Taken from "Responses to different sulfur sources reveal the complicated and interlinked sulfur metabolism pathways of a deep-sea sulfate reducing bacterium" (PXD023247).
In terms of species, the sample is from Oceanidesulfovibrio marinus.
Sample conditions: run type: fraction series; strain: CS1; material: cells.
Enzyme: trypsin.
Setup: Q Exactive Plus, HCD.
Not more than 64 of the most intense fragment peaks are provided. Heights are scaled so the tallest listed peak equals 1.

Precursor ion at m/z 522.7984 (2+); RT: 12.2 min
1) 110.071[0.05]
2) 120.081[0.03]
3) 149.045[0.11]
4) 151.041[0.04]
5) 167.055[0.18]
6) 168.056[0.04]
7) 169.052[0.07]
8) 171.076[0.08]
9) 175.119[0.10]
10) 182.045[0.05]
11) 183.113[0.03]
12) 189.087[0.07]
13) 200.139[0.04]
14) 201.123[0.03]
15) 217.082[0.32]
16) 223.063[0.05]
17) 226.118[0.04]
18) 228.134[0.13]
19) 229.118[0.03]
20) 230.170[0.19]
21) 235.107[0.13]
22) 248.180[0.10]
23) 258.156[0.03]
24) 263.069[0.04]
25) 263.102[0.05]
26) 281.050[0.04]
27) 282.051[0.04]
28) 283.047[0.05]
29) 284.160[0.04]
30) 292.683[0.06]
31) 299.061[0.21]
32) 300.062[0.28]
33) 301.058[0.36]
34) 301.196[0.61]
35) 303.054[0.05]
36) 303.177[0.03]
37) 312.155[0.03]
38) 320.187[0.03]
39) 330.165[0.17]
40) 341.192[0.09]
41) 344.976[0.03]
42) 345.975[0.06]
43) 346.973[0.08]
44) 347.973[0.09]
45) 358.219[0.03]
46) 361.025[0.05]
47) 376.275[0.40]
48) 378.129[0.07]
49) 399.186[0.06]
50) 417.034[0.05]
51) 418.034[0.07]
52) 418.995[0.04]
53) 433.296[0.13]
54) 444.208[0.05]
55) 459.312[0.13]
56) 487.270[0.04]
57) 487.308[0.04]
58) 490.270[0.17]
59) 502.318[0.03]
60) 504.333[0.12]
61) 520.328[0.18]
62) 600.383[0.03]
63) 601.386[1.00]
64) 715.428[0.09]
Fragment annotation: 376.275 [y1 +K[TMT6plex]] | 504.333 [y2 +Q] | 601.386 [y3 +P] | 715.428 [y4 +N] | 358.219 [y4^2] | 217.082 [b2 +TD] | 330.165 [b3 +L] | 444.208 [b4 +N] | 487.308 [y2-17] | 312.155 [b3-18] | 189.087 [a2] | 230.170 [tag ion]
Suggested sequence: TDLNPQK[TMT6plex] (95%)
Formula: C42[13C]4H78N11[15N]O15 | Error: +0.8 ppm | Intensity explained: 35% | Bonds covered: 5 of 6 | Residues whose order the peaks leave open: T1-D2